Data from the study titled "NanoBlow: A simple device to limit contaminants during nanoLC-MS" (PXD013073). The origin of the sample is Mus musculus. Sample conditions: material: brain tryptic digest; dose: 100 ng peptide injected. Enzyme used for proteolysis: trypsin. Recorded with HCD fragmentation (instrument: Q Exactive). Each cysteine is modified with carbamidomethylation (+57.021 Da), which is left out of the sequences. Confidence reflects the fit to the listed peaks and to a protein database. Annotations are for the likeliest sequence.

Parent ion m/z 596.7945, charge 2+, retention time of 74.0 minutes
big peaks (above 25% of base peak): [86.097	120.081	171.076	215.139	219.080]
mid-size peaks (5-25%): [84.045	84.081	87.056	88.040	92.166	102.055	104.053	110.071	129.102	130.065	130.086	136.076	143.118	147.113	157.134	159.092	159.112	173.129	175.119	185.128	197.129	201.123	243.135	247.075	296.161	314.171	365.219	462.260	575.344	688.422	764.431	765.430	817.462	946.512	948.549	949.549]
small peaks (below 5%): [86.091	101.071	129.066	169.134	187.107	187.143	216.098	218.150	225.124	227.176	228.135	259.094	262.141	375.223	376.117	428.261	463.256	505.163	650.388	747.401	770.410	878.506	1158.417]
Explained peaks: 147.113 (y1) | 262.141 (y2) | 375.223 (y3) | 462.260 (y4) | 575.344 (y5) | 688.422 (y6) | 817.462 (y7) | 946.512 (y8) | 247.075 (b2) | 376.117 (b3) | 505.163 (b4) | 129.102 (y1-H2O) | 130.086 (y1-NH3) | 88.040 (a1) | 219.080 (a2) | 84.045 (immonium E-H2O) | 84.081 (immonium K-NH3) | 86.097 (immonium L/I) | 102.055 (immonium E) | 104.053 (immonium M)
Candidates, best first:
1. DMEELLSLDK, 99%
Modified residues: none
Formula: C50H85N11O20S
Calculated mass: 1191.5693 Da
Explained intensity: 46%
Backbone bonds with an ion: 8 of 9
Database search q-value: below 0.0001
Measured neutral mass: 1191.574 Da
Order not shown by the fragments: D1-M2
Likely also present: ELALNTALFAK, charge 2, m/z 595.85; its peaks: 218.150 (y2) | 243.135 (b2) | 314.171 (b3) | 365.219 (y3) | 650.388 (y6) | 764.431 (y7) | 948.549 (y9)